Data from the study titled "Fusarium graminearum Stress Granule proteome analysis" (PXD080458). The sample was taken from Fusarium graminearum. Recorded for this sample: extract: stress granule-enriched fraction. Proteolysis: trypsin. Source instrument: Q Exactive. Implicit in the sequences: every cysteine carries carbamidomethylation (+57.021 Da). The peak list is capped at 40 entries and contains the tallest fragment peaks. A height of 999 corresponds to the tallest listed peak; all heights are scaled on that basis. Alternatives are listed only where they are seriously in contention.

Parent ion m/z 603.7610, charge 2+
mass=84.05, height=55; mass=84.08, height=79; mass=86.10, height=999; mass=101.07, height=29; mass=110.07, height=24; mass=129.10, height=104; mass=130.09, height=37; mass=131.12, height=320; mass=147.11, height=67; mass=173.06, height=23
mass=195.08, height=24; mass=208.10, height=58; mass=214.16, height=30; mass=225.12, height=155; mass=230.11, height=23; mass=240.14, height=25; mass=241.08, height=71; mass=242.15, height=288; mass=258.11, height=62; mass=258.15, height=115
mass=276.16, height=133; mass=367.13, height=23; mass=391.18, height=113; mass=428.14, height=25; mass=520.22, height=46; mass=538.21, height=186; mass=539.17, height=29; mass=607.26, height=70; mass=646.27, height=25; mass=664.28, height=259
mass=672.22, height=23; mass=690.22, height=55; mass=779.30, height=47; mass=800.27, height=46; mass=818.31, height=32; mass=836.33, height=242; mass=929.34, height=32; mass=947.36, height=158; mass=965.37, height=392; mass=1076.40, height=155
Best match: IQEGDGSEDEK (confidence 0.99)
Mods: none
Chemical formula: C47H75N13O24
Theoretical neutral mass: 1205.5048 Da
Error: +2.2 ppm
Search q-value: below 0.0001
Protein: T-complex protein 1 subunit alpha (FUG_LOCUS337065, A0A2H3HD87)
Observed mass: 1205.507 Da
Order not shown by the fragments: I1-Q2
Fragment assignments: 147.11 (y1), 276.16 (y2), 391.18 (y3), 520.22 (y4), 607.26 (y5), 664.28 (y6), 779.30 (y7), 836.33 (y8), 965.37 (y9), 242.15 (b2), 129.10 (y1-H2O), 130.09 (y1-NH3), 258.15 (y2-H2O), 646.27 (y6-H2O), 818.31 (y8-H2O), 947.36 (y9-H2O), 1076.40 (y10-NH3), 538.21 (y10-H2O^2), 225.12 (b2-NH3), 214.16 (a2), 173.06 (GD internal), 230.11 (QE-CO internal), 258.11 (QE internal), 84.05 (imm E-H2O), 84.08 (imm K-NH3), 86.10 (imm L/I), 101.07 (imm Q)